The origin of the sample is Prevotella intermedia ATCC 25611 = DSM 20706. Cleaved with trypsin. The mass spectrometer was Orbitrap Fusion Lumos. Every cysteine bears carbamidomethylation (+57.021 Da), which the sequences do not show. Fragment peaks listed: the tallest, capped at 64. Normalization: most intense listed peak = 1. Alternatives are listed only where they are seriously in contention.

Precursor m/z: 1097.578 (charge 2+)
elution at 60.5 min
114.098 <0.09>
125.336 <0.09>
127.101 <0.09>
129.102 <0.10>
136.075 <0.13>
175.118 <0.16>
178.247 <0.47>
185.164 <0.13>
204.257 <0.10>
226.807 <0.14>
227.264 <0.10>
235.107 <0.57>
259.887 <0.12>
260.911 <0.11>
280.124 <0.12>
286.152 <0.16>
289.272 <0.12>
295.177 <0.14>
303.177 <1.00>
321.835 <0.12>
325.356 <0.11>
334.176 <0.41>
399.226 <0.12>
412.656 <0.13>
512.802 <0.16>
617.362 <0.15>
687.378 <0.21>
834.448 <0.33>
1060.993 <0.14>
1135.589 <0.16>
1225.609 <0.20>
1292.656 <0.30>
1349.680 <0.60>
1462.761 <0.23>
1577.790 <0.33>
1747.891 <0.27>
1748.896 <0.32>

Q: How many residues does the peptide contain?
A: 21 residues long.

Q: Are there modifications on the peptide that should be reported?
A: The answer is no.

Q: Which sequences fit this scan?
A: SFVIGLDLGGTNSVFGIVDQR
Conf.: 99%

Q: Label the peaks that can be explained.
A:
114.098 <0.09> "none"
125.336 <0.09> "none"
127.101 <0.09> "none"
129.102 <0.10> "none"
136.075 <0.13> "none"
175.118 <0.16> "y1"
178.247 <0.47> "none"
185.164 <0.13> "none"
204.257 <0.10> "none"
226.807 <0.14> "none"
227.264 <0.10> "none"
235.107 <0.57> "b2"
259.887 <0.12> "none"
260.911 <0.11> "none"
280.124 <0.12> "none"
286.152 <0.16> "y2-17"
289.272 <0.12> "none"
295.177 <0.14> "none"
303.177 <1.00> "y2"
321.835 <0.12> "none"
325.356 <0.11> "none"
334.176 <0.41> "b3"
399.226 <0.12> "IGLD internal"
412.656 <0.13> "none"
512.802 <0.16> "none"
617.362 <0.15> "b6"
687.378 <0.21> "y6"
834.448 <0.33> "y7"
1060.993 <0.14> "none"
1135.589 <0.16> "none"
1225.609 <0.20> "none"
1292.656 <0.30> "y12"
1349.680 <0.60> "y13"
1462.761 <0.23> "y14"
1577.790 <0.33> "y15"
1747.891 <0.27> "y17"
1748.896 <0.32> "y17 M+1"

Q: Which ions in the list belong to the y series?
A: y1, y2, y6, y7, y12, y13, y14, y15 and y17.